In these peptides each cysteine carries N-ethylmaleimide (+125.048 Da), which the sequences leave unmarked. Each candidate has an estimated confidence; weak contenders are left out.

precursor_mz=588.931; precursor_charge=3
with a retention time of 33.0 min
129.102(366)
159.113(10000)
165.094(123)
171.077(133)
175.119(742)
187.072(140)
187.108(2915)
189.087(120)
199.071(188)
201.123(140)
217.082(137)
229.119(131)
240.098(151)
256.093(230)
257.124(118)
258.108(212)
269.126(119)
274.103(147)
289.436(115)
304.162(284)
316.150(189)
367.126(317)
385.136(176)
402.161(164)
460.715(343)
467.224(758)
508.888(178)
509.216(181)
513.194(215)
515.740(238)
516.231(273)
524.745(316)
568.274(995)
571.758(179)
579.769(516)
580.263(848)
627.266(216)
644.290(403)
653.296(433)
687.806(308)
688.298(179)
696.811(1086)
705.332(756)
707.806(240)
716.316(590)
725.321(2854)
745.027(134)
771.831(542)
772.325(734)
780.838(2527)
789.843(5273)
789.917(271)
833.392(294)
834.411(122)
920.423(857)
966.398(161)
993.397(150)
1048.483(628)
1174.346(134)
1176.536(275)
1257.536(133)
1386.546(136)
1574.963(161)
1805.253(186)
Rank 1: SVEGSEQQSQHTYER
Certainty: 99%
Molecular formula: C71H109N23O30
Calculated monoisotopic mass: 1763.7711 Da
Protein: Muscle-specific protein 300 kDa (Msp300, M9MRD1)
Organism: Drosophila melanogaster
Neutral mass: 1763.771 Da
Residues the ladder does not order: S1-V2
Fragment matches:
ion	m/z
a2	159.11
y1	175.12
int(EG)	187.07
b2	187.11
int(SE-CO)	189.09
int(SE-H2O)	199.07
int(VE-CO)	201.12
int(SE)	217.08
int(VE)	229.12
int(EQ-H2O)	240.10
int(EGS-H2O)	256.09
int(QQ)	257.12
int(EQ)	258.11
int(EGS)	274.10
y2	304.16
b3	316.15
int(GSEQ)	402.16
y7 2+	460.72
y3	467.22
y8-H2O 2+	515.74
y8-NH3 2+	516.23
y8 2+	524.75
y4	568.27
y9-H2O 2+	579.77
y9-NH3 2+	580.26
y10-H2O 2+	644.29
y10 2+	653.30
y11-H2O 2+	687.81
y11 2+	696.81
y5	705.33
y12-H2O 2+	716.32
y12 2+	725.32
y13-H2O 2+	780.84
y13 2+	789.84
y6	833.39
y7	920.42
y8	1048.48
y9	1176.54

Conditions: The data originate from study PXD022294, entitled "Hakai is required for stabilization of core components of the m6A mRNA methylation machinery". Species: Drosophila melanogaster. Recorded for this sample: strain: S2R+; material: cells; genotype: control knockdown (lacZ dsRNA). Protein cleavage by trypsin. MS instrument: Q Exactive Plus | fragmentation: HCD.